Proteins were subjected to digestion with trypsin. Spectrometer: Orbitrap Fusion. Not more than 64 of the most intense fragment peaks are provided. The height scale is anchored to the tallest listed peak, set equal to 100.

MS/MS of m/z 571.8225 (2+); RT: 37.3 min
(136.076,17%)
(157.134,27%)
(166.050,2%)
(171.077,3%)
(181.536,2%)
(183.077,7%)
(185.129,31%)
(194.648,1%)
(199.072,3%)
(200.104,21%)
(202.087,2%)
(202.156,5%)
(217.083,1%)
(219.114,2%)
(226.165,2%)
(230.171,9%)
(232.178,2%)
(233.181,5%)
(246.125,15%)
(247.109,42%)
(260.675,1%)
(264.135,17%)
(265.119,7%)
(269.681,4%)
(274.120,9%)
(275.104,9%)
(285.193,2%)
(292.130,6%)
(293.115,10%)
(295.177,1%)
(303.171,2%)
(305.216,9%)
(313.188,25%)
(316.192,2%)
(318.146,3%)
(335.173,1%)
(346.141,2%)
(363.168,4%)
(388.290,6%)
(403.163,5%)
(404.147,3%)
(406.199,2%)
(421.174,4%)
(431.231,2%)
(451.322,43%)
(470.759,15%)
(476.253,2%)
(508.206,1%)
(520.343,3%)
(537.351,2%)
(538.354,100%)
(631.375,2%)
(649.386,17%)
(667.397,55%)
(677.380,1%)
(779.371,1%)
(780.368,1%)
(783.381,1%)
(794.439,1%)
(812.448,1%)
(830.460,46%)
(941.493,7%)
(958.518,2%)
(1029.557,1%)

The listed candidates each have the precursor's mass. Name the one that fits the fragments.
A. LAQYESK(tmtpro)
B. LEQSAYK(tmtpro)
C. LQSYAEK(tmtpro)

Final answer: A, LAQYESK(tmtpro).

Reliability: 0.99
Interpreted peaks: 538.354 y2+, 667.397 y3+, 830.460 y4+, 451.322 y1+, 185.129 b2+, 157.134 a2+, 313.188 b3+, 200.104 internal-AQ, 136.076 Imm-Y, 649.386 y3-H2O+, 264.135 internal-QY-CO, 470.759 y5-H2O++, 293.115 internal-YE, 275.104 internal-YE-H2O, 305.216 tag ion, 941.493 y5-NH3+, 265.119 internal-YE-CO, 292.130 internal-QY, 403.163 internal-QYE-H2O, 421.174 internal-QYE, 363.168 internal-AQY, 520.343 y2-H2O+, 199.072 internal-ES-H2O, 285.193 a3+, 476.253 b4+, 958.518 y5+, 812.448 y4-H2O+, 508.206 internal-QYES, 1029.557 y6+, 217.083 internal-ES, 295.177 b3-H2O+